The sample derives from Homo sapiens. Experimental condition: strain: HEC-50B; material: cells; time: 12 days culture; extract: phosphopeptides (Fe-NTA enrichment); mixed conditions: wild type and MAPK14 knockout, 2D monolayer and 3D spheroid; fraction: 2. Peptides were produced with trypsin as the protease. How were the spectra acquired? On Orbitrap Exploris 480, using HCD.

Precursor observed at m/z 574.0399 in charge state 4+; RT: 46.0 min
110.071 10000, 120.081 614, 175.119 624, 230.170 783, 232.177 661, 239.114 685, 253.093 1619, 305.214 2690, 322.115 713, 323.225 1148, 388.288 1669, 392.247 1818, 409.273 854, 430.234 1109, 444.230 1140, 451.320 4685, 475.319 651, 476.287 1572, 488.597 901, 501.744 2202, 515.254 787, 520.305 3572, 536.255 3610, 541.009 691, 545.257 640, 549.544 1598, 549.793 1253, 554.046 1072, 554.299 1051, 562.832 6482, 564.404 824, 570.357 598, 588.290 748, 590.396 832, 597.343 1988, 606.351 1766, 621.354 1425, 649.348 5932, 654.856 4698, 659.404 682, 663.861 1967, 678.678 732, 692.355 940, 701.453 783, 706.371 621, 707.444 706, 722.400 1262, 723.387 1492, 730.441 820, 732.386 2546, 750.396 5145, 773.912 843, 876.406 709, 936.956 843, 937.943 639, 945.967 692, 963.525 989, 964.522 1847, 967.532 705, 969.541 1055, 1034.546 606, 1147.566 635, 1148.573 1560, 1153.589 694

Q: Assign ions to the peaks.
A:
110.071 → immonium H
120.081 → immonium F
239.114 → TH internal
253.093 → HD internal
305.214 → whole tag
392.247 → b1
444.230 → b5++
451.320 → y1
501.744 → b6++
515.254 → y9+++
520.305 → b2
536.255 → b7-H3PO4++
549.544 → parent-H3PO4++++
549.793 → parent-H3PO4++++ isotope
562.832 → y6++
590.396 → y2-NH3
597.343 → y7-H3PO4++
621.354 → a3
649.348 → b3
654.856 → y8-H3PO4++
722.400 → a4
723.387 → y9-H3PO4++
732.386 → b4-H2O
750.396 → b4
773.912 → y10-H3PO4++

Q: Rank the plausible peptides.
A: (tmtpro)-SQETHDS(ph)PFC(cam)LRK(tmtpro) (confidence 99%)

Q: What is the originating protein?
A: DEP domain-containing mTOR-interacting protein (DEPTOR, Q8TB45), residues 238 to 250.

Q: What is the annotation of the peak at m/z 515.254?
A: The peak at m/z 515.254 belongs to y9+++, i.e. the last 9 residues (HDSPFCLRK), charge 3+.